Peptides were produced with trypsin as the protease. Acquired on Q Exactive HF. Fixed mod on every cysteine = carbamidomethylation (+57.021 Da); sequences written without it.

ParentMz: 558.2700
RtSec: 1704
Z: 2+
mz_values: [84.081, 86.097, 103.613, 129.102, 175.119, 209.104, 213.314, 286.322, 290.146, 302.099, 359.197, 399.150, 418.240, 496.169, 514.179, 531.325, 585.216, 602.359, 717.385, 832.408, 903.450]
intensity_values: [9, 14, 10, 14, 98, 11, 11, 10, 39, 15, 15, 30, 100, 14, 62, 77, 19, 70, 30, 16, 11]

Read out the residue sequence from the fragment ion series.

A precursor at m/z 558.2700 with charge 2+ means a neutral mass of 1114.525 Da.

Beginning at water plus a proton (19.018), read the y ions from the C-terminus:
y1 175.119: +156.101 = R
y2 290.146: +115.027 = D
y3 418.240: +128.094 = K
y4 531.325: +113.085 = L/I
y5 602.359: +71.034 = A
y6 717.385: +115.026 = D
y7 832.408: +115.023 = D
y8 903.450: +71.042 = A
Subtracting the last y ion from MH+: 212.08 = a gap consistent with D + P

b ions: N-terminus first, starting mass one proton (1.007):
b(n) 399.150: +398.143 = a gap (residues unknown)
b(n) 514.179: +115.029 = D
b(n) 585.216: +71.037 = A

That gives [212.08 Da]ADDALKDR; these steps do not settle the rest. Each L may be isoleucine.

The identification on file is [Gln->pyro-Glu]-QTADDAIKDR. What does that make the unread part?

The gap of 212.08 is [Gln->pyro-Glu]-QT, calculated 212.080.
Whole peptide: calculated 1114.525 Da, measured 1114.525.

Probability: 0.99
Fragment assignments: 84.081: imm K-NH3 | 86.097: imm L/I | 175.119: y1 | 290.146: y2 | 302.099: internal ADD | 359.197: y6^2 | 399.150: b4 | 418.240: y3 | 496.169: b5-H2O | 514.179: b5 | 531.325: y4 | 585.216: b6 | 602.359: y5 | 717.385: y6 | 832.408: y7 | 903.450: y8